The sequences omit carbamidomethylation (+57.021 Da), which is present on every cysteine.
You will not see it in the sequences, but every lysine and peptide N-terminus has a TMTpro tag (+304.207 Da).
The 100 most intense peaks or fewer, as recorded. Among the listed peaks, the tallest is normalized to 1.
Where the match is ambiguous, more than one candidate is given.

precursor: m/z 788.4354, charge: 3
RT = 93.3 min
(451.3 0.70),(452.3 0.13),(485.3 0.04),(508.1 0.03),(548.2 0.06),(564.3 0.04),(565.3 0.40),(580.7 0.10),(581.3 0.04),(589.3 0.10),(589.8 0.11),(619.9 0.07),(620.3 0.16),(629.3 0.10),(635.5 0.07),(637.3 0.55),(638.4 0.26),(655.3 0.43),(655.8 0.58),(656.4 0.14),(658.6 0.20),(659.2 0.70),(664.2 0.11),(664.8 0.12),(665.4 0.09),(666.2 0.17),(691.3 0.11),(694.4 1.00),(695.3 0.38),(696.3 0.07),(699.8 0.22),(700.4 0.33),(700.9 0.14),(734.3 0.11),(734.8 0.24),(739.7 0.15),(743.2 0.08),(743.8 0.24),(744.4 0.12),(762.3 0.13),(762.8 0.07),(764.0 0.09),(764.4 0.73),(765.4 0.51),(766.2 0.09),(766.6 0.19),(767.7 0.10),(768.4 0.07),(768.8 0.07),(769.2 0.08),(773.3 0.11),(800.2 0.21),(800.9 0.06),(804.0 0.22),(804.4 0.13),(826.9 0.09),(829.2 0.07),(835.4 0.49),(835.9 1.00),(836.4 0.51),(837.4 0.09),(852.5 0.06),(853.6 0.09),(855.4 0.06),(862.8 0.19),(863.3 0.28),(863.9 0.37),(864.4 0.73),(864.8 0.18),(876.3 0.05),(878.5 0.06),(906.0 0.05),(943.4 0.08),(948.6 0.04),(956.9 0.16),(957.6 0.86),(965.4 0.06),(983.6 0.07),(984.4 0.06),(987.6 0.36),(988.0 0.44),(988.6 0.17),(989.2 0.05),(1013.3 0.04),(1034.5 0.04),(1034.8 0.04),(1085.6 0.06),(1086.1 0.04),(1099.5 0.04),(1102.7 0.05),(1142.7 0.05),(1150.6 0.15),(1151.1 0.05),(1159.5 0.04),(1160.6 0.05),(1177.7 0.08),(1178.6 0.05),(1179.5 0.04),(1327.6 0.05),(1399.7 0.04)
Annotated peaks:
- 451.3: y1
- 637.3: y2
- 694.4: y3
- 878.5: y5
- 764.4: y12++
- 836.4: b5
- 983.6: b6
- 1327.6: b10
- 664.8: b10++
- 700.4: b11++
- 743.8: b12++
- 800.2: b13++
- 835.9: b14++
- 864.4: b15++
- 956.9: b16++
- 655.3: b10-H2O++
- 734.3: b12-H2O++
- 452.3: y1 isotope
- 638.4: y2 isotope
- 695.3: y3 isotope
- 837.4: b5 isotope
Sequence: GYTPIFDGTAASLAGWK
Reliability: near certain
Mods: only the fixed ones
Chemical formula: C98[13C]14H169N21[15N]4O30
Monoisotopic mass: 2362.2818 Da
Cleavages seen: 9 of 16
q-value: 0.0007
Protein's organism: Streptomyces formicae
Neutral mass: 2362.284 Da

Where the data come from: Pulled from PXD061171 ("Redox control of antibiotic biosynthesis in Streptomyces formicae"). Sample origin: Streptomyces formicae. The sample: material: whole-cell biomass; medium: SFM agar; time: 5 days growth. The protease here was trypsin. Fragmentation was carried out by CID, with Orbitrap Eclipse as the instrument. Fragment masses are of low resolution, good to about 0.5 m/z.